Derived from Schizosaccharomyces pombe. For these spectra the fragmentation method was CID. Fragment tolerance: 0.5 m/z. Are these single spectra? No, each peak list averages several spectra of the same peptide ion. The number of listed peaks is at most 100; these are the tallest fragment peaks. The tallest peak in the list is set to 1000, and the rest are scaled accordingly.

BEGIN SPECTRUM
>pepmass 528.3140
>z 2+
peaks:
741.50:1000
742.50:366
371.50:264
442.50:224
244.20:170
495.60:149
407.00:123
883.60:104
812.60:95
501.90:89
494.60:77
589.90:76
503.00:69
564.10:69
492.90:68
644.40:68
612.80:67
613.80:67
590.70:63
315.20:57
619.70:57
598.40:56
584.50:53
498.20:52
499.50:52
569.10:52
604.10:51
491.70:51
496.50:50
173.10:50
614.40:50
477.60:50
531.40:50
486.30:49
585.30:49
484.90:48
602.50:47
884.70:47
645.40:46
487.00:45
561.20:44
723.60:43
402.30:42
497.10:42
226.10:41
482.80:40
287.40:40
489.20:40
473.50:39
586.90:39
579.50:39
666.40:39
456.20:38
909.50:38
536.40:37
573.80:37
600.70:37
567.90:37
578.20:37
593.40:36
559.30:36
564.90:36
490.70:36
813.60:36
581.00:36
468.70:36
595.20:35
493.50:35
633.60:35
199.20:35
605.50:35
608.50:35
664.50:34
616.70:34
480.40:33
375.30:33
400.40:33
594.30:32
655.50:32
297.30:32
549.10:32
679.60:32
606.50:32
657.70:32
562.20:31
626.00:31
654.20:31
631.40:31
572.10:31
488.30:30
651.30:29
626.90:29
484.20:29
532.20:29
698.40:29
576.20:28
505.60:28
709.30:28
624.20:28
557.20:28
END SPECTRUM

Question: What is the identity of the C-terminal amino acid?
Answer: K (lysine).

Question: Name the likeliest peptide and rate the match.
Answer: TAAAPIERVK
P(correct): 99%

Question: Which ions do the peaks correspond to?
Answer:
- 173.10: b2
- 244.20: b3
- 315.20: b4
- 371.50: y6++
- 402.30: y3
- 407.00: y7++
- 442.50: y8++
- 531.40: y4
- 741.50: y6
- 742.50: y6 13C
- 812.60: y7
- 813.60: y7 13C
- 883.60: y8
- 884.70: y8 13C
- 909.50: b9

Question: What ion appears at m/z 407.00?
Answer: What appears at m/z 407.00 is y7++, namely the last 7 residues (APIERVK), charge 2+.

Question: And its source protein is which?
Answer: ADP,ATP carrier protein (anc1, Q09188), residues 43 to 52.

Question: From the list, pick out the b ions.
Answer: b2, b3, b4 and b9.

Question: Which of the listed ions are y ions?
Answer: y3, y4, y6, y7 and y8.